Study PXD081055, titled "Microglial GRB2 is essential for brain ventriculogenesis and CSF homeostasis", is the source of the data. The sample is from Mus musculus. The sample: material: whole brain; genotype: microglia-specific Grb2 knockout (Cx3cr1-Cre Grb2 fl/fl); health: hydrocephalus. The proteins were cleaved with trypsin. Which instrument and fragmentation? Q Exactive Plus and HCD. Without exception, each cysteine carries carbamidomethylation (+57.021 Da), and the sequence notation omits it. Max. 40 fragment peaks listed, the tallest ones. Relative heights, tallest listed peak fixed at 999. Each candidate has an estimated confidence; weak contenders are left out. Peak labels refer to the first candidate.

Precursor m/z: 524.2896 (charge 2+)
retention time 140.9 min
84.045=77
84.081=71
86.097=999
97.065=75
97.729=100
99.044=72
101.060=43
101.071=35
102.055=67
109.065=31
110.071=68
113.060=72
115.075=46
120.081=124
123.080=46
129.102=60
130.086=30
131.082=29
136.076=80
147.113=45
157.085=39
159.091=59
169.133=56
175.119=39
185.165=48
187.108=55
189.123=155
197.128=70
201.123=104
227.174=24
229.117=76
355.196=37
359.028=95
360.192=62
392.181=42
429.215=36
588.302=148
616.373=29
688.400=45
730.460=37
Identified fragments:
m/z 189.123: y2
m/z 355.196: b4
m/z 131.082: a2
m/z 360.192: int. PVY
m/z 392.181: int. YLD
m/z 588.302: int. PVYLD
m/z 86.097: imm L/I
m/z 136.076: imm Y
Match: ASPVYLDILG
Confidence: 0.60